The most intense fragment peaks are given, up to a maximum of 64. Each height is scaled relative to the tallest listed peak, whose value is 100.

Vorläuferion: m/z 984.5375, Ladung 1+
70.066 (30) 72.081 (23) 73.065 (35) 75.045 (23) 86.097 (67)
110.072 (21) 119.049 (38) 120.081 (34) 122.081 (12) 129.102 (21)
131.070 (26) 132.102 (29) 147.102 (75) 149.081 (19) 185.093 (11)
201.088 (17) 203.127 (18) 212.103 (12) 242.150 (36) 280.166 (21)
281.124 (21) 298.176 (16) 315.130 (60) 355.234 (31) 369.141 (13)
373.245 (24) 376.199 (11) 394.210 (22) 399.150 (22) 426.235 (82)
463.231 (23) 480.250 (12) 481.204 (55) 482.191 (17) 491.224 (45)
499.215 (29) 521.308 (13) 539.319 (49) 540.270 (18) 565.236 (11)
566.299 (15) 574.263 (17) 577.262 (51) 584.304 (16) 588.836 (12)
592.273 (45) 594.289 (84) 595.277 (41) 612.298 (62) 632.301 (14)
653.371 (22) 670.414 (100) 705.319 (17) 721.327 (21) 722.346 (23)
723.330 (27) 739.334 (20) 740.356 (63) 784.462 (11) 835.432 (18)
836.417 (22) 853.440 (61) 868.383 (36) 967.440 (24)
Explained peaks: 70.066 is immonium P; 86.097 is immonium L/I; 132.102 is y1; 185.093 is int(PS); 201.088 is b2; 212.103 is int(NP); 242.150 is int(IQ); 280.166 is int(PSI-18); 298.176 is int(PSI); 315.130 is b3; 355.234 is y3-18; 373.245 is y3; 426.235 is int(PSIQ); 481.204 is b5-18; 482.191 is b5-17; 499.215 is b5; 539.319 is int(PSIQL); 584.304 is a6; 594.289 is b6-18; 595.277 is b6-17; 612.298 is b6; 670.414 is y6; 722.346 is b7-18; 723.330 is b7-17; 740.356 is b7; 784.462 is y7; 835.432 is b8-18; 836.417 is b8-17; 853.440 is b8
Peptide: AENPSIQLL - 99%
PTMs: none | Calculated monoisotopic mass: 983.5288 Da | Precursor mass error: +1.5 ppm | Cleavages seen: 6 of 8

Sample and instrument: Sample origin: Homo sapiens. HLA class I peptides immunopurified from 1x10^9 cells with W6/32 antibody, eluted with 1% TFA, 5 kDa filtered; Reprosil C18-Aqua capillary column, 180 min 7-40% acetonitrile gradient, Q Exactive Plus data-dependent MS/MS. Sample conditions: strain: HMy2.C1R transfected with HLA-B*40:02; material: B lymphoblastoid cells; extract: HLA class I-bound peptides (W6/32 immunoaffinity, acid elution). The peptides were measured without protease digestion. Fragmentation type: HCD.